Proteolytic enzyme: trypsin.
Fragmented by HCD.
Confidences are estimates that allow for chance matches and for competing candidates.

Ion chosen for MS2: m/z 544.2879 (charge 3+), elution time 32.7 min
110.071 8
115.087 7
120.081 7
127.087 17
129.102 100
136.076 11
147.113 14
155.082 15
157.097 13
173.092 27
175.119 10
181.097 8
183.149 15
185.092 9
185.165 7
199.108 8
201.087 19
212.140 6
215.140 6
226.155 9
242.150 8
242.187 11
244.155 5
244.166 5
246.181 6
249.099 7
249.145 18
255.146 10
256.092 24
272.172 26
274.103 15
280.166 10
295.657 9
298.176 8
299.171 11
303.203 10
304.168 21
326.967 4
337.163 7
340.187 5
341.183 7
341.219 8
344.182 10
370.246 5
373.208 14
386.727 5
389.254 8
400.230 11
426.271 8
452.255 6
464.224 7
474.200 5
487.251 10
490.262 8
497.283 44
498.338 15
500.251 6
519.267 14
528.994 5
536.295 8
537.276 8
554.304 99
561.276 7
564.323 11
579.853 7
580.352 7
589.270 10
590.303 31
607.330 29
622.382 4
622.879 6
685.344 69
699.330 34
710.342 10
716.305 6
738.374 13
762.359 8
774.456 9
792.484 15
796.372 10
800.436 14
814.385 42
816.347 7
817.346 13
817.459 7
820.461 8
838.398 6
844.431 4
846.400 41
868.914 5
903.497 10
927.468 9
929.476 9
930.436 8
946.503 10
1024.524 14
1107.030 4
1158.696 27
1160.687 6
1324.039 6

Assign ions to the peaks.
175.119 (y1 +R), 272.172 (y2 +P), 400.230 (y3 +Q), 497.283 (y4 +P), 249.145 (y4^2), 554.304 (y5 +G), 685.344 (y6 +M), 814.385 (y7 +E), 927.468 (y8 +L), 1024.524 (y9 +P), 487.251 (y13^3), 536.295 (b4), 607.330 (b5 +A), 304.168 (b5^2), 817.459 (b7 +PL), 946.503 (b8 +E), 255.146 (y2-NH3), 537.276 (y5-NH3), 796.372 (y7-H2O), 127.087 (b2-H2O^2), 519.267 (b4-NH3), 590.303 (b5-NH3), 295.657 (b5-NH3^2), 344.182 (b6-NH3^2), 800.436 (b7-NH3), 929.476 (b8-NH3), 155.082 (int. GP), 337.163 (int. QHA), 340.187 (int. PLE), 110.071 (imm(H))

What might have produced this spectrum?
[+43.0058]-KVQHAPLEMGPQPR
Match probability: 0.99
Close rivals: none close